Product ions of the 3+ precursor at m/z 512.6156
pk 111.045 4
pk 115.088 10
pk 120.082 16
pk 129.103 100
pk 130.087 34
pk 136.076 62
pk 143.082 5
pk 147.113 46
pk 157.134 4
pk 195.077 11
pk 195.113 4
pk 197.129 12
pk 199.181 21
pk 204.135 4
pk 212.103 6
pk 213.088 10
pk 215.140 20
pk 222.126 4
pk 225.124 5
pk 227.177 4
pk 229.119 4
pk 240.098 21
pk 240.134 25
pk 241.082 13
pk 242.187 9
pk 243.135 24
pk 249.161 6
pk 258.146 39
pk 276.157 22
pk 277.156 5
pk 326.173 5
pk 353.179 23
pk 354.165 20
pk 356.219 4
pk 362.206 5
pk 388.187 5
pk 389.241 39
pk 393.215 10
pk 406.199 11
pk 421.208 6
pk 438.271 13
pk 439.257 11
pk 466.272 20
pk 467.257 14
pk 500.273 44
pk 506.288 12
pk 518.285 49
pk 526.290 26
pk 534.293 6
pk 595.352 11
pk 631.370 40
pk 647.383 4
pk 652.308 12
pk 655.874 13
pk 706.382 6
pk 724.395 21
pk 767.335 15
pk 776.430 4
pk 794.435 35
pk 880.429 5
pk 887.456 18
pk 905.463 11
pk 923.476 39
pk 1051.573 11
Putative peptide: QELIKEYLELEK selected as M+1
Estimated confidence: 85%
Close rivals: none of these (confidence 15%)
Modified residues: none
Elemental formula: C70H115N15O23
Share of listed intensity explained: 79%
Bond coverage: 8 of 11
Protein match: Protein HEXIM1 (HEXIM1, O94992)
Neutral mass: 1534.825 Da (M+1 peak)
Order not shown by the fragments: Q1-I4
Peak identities: 129.103: y1-H2O; 130.087: y1-NH3; 136.076: immonium Y; 147.113: y1; 199.181: internal LI-CO; 215.140: internal EL-CO; 225.124: internal EL-H2O; 227.177: internal LI; 240.098: b2-H2O; 241.082: b2-NH3; 242.187: internal IK; 243.135: internal EL; 249.161: internal YL-CO; 258.146: y2-H2O; 276.157: y2; 277.156: internal YL; 354.165: b3-NH3; 356.219: internal ELI; 362.206: b6-H2O 2+; 388.187: internal EYL-H2O; 389.241: y3; 406.199: internal EYL; 421.208: internal KEY; 466.272: b4-H2O; 467.257: b4-NH3; 500.273: y4-H2O; 506.288: p-H2O 3+; 518.285: y4; 526.290: y8 2+; 534.293: internal IKEY; 595.352: b5-NH3; 631.370: y5; 724.395: b6-NH3; 776.430: y6-H2O; 794.435: y6; 887.456: b7-NH3; 905.463: y7-H2O; 923.476: y7; 1051.573: y8

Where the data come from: Biological source: Homo sapiens. The proteins were cleaved with trypsin. MS2 fragmentation method: HCD.